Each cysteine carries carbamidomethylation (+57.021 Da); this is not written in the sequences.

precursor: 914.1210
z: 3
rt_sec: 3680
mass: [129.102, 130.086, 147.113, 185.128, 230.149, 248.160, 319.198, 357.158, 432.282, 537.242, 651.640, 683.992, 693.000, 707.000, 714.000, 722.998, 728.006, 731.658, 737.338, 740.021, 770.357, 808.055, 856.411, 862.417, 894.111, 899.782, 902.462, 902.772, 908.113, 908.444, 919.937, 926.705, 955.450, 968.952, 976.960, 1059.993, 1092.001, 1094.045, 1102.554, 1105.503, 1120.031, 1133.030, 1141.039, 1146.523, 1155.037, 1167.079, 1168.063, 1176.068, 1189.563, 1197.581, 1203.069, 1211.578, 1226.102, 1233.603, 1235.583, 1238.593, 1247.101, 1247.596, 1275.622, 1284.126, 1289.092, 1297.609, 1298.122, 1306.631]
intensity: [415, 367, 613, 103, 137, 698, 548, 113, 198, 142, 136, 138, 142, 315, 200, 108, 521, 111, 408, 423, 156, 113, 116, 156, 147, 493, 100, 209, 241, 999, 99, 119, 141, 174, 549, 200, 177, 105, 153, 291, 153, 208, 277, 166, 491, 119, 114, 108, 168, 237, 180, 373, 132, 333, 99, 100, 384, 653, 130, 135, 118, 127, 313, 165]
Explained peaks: {"a_1": 129.102, "y_1-NH3": 130.086, "y_1": 147.113, "IA internal": 185.128, "y_2-H2O": 230.149, "y_2": 248.160, "y_3": 319.198, "MPQ internal": 357.158, "y_4": 432.282, "b_4": 537.242, "prec-H2O+++": 908.113, "prec-NH3+++": 908.444, "b_15++": 919.937, "b_16++": 976.960, "y_19-NH3++": 1094.045, "y_19++": 1102.554, "b_18++": 1105.503, "b_10-NH3": 1146.523, "b_19++": 1155.037, "y_20++": 1167.079, "b_20-NH3++": 1203.069, "b_20++": 1211.578, "b_21-NH3++": 1238.593, "b_21++": 1247.101, "b_21++ iso1": 1247.596, "y_22-NH3++": 1284.126, "b_22++": 1297.609, "b_22++ iso1": 1298.122}
Possible peptides: {"[Carbamyl]-INHEGEVNRARYMPQNPCVIATK": 0.25, "something unlisted": 0.75}
Precursor neutral mass: 2739.341 Da

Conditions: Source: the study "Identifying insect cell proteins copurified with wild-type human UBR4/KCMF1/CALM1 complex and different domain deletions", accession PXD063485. Source species: Trichoplusia ni. The sample: strain: High Five cells; material: purified recombinant human UBR4/KCMF1/CALM1 complex with copurified insect proteins; extract: HisTrap affinity and size-exclusion purification. Digestion of the proteins employed trypsin. MS instrument: Orbitrap Exploris 480 | fragmentation: HCD.